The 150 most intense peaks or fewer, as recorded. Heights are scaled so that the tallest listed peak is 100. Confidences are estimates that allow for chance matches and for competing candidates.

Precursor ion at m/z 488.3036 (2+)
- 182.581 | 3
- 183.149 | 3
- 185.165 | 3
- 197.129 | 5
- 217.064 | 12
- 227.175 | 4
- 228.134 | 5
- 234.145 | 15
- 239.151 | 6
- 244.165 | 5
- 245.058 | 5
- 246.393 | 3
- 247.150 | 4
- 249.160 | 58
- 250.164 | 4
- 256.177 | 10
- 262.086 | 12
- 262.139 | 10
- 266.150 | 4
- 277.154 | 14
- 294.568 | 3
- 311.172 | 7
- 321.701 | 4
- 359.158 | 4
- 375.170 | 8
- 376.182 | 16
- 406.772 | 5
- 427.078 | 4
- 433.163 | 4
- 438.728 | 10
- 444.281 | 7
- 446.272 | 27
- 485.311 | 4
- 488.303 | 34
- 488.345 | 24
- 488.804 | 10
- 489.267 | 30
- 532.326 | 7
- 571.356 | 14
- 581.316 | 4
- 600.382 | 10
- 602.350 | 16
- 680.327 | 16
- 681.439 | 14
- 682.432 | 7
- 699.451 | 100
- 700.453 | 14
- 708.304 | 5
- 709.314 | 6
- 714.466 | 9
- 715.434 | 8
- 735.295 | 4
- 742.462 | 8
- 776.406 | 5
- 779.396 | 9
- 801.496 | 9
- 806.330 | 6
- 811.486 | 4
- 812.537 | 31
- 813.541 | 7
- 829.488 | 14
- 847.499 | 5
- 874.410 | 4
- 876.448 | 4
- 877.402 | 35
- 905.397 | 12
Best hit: YIVRPLSK (very strong)
Mods: none; Error: +1.4 ppm; Share of listed intensity explained: 51%; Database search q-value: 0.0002; Protein: Putative arsenical pump-driving ATPase (CT1945, Q46366); Protein positions: 161-168; Measured neutral mass: 974.593 Da
Ions assigned: y2+ = 234.15 | y4+ = 444.28 | y5+ = 600.38 | y6+ = 699.45 | y7+ = 812.54 | y7++ = 406.77 | b2+ = 277.15 | b4+ = 532.33 | b6+ = 742.46 | b7+ = 829.49 | y6-H2O+ = 681.44 | y6-NH3+ = 682.43 | b7-H2O+ = 811.49 | a2+ = 249.16 | a6+ = 714.47 | a7+ = 801.50 | precursor++ = 488.30 | int VR = 256.18 | a2+ M+1 = 250.16 | precursor++ M+1 = 488.80 | y6+ M+1 = 700.45 | y7+ M+1 = 813.54

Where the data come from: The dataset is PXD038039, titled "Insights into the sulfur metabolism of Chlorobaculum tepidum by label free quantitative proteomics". Sample source (organism): Chlorobaculum tepidum TLS. The sample: material: whole cell lysate; time: 20 hours post incubation. Digest: trypsin. The fragmentation method was HCD.